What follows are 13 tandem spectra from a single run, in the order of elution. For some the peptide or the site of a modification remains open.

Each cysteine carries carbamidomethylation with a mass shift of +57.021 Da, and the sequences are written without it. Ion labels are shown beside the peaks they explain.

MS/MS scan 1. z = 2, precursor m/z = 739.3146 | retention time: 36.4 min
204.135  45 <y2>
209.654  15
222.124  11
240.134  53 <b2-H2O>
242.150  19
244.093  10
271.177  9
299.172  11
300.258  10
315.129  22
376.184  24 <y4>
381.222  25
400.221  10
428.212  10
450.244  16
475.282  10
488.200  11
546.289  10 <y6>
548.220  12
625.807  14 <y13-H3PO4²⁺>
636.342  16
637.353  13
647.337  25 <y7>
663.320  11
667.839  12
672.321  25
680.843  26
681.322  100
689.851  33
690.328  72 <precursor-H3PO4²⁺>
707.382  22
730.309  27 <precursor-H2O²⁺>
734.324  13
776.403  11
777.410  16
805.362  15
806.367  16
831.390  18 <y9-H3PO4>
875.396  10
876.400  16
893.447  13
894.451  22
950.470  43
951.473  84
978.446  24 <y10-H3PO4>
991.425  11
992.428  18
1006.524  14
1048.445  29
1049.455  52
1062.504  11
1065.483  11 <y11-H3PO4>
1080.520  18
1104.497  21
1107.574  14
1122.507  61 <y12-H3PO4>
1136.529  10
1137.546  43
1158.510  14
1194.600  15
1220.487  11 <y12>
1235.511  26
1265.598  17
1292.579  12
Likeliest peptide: EKGSFS[+79.9663]DTGLGDGK - 90%; else EKGS[+79.9663]FSDTGLGDGK - 10%
Positional isomers that this scan does not fully resolve.

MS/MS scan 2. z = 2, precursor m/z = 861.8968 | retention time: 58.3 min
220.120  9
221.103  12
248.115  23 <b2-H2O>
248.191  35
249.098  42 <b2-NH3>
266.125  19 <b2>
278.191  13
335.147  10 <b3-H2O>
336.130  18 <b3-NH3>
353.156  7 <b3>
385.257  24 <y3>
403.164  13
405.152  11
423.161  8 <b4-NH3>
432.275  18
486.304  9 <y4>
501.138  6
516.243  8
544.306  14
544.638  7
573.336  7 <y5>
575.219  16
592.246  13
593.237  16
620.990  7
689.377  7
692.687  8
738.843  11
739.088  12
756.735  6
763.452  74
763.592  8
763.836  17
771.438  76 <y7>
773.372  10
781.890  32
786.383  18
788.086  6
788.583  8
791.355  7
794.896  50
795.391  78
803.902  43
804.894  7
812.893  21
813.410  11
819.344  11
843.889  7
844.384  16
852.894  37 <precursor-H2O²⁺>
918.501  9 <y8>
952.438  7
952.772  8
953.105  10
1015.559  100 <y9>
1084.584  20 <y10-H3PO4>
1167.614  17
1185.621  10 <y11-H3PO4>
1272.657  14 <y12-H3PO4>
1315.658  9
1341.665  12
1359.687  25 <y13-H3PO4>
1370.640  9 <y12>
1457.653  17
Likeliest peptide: QHSSTS[+79.9663]PFPTSTPLR - 95%

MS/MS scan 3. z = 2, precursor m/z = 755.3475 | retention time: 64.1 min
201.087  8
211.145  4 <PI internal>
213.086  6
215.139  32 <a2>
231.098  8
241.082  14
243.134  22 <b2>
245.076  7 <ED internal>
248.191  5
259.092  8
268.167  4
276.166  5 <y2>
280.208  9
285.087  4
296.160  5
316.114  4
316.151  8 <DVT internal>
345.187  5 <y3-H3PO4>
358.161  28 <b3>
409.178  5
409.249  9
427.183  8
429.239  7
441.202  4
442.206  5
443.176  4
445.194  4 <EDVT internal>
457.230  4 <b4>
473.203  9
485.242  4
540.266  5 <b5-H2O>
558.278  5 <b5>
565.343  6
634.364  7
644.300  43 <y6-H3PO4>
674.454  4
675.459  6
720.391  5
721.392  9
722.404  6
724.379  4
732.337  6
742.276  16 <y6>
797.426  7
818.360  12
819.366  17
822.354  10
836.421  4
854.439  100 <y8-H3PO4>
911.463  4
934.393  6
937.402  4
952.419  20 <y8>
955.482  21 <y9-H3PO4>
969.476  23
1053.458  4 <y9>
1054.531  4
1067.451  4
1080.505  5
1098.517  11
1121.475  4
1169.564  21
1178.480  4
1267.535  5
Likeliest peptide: IEDVTPIPSDS[+79.9663]TR - 90%; else IEDVTPIPS[+79.9663]DSTR - 5%
Positional isomers that this scan does not fully resolve.

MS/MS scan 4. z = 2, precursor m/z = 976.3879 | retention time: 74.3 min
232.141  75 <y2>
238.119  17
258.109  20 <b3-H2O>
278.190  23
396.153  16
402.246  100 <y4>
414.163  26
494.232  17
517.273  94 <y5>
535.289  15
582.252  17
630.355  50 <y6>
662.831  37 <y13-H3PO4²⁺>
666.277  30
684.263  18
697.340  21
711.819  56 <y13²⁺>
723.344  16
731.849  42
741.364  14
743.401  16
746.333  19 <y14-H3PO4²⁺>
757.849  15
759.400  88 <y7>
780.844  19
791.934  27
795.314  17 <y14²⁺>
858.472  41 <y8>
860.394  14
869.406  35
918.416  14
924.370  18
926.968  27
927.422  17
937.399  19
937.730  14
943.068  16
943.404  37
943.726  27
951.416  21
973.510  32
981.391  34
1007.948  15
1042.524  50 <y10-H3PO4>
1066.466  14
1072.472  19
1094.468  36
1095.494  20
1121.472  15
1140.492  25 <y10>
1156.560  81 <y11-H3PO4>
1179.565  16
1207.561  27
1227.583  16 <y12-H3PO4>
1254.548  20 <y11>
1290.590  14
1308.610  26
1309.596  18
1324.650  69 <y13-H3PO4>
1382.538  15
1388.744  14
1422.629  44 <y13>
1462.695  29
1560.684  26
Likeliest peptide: TSSSS[+79.9663]PANS[+79.9663]DVEIDGIGR - 80%; else TS[+79.9663]SSSPANS[+79.9663]DVEIDGIGR - 10%; else TSS[+79.9663]SSPANS[+79.9663]DVEIDGIGR - 5%
Positional isomers that this scan does not fully resolve.

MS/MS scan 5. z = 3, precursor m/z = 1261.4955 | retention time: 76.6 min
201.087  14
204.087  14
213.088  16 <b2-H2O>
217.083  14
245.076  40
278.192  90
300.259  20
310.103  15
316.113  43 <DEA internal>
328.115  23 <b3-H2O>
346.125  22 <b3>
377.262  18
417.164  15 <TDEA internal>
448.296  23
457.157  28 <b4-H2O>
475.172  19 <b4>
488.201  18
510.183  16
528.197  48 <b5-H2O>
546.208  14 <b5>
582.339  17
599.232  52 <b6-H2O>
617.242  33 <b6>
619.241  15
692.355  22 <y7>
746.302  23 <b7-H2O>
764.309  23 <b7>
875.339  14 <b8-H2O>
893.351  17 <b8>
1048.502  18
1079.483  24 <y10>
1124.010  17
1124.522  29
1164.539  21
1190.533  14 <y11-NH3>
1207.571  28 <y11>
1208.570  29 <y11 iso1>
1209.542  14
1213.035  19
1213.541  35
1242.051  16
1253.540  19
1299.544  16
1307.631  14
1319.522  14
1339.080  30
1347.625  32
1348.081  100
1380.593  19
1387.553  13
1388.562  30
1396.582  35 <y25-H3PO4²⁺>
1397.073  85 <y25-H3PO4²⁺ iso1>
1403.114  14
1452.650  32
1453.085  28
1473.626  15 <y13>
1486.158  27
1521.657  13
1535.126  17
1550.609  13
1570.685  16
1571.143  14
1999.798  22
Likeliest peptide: ETDEAAFEPDYNESDSES[+79.9663]NVS[+79.9663]VKEEESSGNISK - 25%; else ETDEAAFEPDYNESDS[+79.9663]ESNVS[+79.9663]VKEEESSGNISK - 20%; else ETDEAAFEPDYNES[+79.9663]DSESNVS[+79.9663]VKEEESSGNISK - 20%; else ETDEAAFEPDY[+79.9663]NESDSESNVS[+79.9663]VKEEESSGNISK - 5%
Positional isomers that this scan does not fully resolve.

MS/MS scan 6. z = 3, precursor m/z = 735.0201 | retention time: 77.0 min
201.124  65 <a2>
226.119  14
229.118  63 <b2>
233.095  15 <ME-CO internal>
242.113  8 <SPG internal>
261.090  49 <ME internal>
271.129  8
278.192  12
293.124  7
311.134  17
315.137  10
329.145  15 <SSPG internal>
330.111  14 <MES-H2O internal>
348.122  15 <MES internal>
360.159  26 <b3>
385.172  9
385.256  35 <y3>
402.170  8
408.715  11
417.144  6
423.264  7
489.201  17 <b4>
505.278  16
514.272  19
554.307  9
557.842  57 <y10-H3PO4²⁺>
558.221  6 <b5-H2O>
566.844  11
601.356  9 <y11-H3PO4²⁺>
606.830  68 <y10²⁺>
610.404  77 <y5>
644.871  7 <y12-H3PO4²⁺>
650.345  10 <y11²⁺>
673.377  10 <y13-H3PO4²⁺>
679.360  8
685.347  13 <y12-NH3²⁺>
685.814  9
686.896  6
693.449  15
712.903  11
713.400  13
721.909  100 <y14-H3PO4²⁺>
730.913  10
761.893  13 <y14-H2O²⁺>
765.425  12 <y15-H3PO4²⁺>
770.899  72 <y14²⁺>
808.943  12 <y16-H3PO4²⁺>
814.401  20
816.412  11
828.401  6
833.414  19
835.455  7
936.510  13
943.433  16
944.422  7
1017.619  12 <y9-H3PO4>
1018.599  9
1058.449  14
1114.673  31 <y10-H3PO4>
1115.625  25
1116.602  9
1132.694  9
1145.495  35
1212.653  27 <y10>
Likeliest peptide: DIMESSPGSSPPNLT[+79.9663]PKPLR - 99%

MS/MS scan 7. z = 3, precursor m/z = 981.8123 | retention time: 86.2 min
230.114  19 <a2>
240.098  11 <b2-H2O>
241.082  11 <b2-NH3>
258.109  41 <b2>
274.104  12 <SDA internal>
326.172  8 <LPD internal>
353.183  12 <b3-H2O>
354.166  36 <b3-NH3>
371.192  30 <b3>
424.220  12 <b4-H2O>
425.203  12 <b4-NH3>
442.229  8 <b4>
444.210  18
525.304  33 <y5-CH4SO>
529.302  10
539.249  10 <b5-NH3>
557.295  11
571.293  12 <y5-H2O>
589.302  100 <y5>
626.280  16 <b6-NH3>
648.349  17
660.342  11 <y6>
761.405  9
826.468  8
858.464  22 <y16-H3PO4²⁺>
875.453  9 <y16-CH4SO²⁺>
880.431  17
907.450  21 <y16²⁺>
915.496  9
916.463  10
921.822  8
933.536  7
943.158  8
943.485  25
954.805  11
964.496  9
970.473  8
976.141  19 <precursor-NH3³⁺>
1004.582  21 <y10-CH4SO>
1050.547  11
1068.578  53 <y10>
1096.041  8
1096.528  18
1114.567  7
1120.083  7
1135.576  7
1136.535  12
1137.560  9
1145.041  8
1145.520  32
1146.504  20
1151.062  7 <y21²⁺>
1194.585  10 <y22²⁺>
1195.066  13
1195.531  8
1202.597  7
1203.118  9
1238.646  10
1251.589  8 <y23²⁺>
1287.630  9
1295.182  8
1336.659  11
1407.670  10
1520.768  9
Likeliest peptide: QELANSSDATLPDRPLS[+79.9663]PPLTAPPTM[+15.9949]K - 90%

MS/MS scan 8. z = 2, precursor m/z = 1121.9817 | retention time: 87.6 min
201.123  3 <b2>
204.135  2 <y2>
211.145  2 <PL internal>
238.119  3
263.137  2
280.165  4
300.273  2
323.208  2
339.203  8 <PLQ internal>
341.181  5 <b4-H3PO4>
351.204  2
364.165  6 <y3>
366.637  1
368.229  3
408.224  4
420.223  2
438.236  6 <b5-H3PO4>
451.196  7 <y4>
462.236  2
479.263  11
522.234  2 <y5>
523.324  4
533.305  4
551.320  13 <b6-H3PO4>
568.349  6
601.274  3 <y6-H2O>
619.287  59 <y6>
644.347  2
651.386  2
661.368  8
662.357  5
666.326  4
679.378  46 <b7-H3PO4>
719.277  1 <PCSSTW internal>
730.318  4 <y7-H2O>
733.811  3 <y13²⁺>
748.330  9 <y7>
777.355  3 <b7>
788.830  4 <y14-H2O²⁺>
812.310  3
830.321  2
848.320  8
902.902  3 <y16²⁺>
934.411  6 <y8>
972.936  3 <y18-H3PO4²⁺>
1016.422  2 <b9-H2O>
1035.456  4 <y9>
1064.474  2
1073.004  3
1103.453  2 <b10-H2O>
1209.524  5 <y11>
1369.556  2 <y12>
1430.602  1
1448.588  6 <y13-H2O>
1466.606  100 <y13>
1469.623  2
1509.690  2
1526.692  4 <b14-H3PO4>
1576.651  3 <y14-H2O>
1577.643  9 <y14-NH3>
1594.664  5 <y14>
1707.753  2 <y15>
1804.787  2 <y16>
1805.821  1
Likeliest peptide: SLAS[+79.9663]PLQPCSSTWEPASCGK - 99%

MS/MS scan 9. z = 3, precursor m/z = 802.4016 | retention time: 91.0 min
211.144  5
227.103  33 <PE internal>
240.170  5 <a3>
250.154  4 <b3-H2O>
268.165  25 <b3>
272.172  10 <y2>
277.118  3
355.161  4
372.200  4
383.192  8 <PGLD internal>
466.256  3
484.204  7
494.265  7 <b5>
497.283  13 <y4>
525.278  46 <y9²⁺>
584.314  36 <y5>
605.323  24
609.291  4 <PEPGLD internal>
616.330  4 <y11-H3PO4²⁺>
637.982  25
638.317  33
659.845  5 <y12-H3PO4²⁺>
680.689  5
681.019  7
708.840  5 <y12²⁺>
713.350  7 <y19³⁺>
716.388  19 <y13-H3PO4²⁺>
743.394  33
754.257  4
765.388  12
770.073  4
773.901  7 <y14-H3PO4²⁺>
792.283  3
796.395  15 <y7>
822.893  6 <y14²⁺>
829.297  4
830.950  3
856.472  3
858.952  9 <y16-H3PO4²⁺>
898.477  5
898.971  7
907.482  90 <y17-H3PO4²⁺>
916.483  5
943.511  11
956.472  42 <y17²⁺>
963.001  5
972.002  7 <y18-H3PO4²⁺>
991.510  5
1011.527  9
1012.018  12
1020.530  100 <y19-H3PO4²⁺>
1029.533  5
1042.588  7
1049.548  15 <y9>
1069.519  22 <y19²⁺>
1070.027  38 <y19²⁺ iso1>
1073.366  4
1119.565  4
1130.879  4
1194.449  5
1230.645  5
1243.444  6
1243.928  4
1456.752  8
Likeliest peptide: APVPEPGLDLSLS[+79.9663]PRPDSPQPR - 95%

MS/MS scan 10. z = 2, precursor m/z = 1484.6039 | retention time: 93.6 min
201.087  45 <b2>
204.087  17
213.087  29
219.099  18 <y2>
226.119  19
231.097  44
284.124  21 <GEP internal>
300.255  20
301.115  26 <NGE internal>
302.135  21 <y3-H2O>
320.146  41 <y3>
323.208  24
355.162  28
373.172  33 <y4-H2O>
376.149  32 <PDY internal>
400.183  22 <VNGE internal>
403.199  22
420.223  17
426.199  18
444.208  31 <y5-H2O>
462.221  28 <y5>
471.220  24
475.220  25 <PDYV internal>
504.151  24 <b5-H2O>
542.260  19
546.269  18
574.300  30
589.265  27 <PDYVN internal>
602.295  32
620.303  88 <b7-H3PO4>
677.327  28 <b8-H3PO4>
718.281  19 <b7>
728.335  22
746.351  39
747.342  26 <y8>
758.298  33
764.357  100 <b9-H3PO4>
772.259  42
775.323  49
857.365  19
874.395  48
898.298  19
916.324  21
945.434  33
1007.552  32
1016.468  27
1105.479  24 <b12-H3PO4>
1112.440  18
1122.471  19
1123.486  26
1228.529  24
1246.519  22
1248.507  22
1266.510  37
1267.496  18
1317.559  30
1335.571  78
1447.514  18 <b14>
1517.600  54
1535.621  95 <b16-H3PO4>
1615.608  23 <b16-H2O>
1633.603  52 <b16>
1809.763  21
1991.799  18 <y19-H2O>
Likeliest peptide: EAS[+79.9663]PGPVGSPDEEDGEPDYVNGEVAATEA - 85%

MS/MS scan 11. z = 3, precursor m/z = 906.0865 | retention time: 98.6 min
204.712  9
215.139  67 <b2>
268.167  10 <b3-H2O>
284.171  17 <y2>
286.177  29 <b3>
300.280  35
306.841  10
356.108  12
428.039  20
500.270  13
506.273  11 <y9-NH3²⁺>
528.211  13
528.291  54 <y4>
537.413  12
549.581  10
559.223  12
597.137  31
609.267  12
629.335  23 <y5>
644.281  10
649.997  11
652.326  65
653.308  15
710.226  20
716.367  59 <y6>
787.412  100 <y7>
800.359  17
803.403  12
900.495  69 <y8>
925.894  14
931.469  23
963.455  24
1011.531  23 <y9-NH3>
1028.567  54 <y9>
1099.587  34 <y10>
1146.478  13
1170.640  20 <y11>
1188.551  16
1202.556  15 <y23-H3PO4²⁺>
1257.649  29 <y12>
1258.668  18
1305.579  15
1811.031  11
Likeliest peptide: TLAPS[+79.9663]PKS[+79.9663]PGDFTSAAQLASTPFHK - 85%; else TLAPSPKS[+79.9663]PGDFT[+79.9663]SAAQLASTPFHK - 5%
Positional isomers that this scan does not fully resolve.

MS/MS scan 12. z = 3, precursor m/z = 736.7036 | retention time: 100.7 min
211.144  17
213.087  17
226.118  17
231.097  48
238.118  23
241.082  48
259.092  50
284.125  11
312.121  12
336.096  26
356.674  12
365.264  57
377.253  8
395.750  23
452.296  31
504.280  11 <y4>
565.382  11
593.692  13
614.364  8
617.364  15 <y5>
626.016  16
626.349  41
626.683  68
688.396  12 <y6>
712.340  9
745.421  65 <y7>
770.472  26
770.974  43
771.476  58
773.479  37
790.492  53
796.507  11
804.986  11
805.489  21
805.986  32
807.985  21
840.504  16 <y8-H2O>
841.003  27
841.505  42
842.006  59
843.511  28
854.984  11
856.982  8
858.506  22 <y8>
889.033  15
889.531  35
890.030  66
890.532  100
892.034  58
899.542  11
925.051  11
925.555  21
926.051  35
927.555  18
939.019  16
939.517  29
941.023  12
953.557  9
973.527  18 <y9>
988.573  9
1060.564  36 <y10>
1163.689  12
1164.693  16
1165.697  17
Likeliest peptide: QGLKS[+79.9663]PQESLSDLGAIESLR - 80%; else QGLKSPQES[+79.9663]LSDLGAIESLR - 5%
Positional isomers that this scan does not fully resolve.

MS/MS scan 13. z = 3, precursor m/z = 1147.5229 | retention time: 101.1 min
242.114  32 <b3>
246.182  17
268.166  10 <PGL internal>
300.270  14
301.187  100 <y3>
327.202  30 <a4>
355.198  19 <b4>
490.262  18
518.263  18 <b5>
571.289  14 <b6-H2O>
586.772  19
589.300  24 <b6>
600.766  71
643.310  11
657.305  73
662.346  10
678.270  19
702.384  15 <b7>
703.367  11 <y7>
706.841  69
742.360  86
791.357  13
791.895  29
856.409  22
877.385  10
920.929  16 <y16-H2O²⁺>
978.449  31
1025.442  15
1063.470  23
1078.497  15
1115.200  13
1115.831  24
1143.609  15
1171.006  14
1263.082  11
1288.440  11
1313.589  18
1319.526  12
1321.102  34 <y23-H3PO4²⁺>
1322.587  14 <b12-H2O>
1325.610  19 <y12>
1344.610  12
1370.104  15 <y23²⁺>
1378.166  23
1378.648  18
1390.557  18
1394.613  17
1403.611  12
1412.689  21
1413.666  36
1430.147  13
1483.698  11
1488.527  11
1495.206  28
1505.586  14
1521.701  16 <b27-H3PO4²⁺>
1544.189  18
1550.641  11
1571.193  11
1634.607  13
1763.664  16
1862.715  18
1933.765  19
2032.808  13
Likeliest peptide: SPGLYAIGYEECIERPLS[+79.9663]PHMEQSSLDPGK - 90%

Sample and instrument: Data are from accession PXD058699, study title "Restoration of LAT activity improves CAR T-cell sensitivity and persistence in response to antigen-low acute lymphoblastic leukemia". Species of origin: Homo sapiens. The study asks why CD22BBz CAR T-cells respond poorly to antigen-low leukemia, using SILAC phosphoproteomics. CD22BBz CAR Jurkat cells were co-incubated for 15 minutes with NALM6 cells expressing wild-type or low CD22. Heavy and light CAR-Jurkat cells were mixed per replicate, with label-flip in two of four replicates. Sample details: strain: Jurkat (CD22BBz CAR clone) co-incubated with NALM6; material: cells; time: 15 min co-incubation; extract: phosphopeptides (TiO2 and Fe-NTA enrichment); fraction: high pH fraction 5. Digestion protease: trypsin. Tandem mass spectra were obtained on Q Exactive HF-X by means of HCD fragmentation.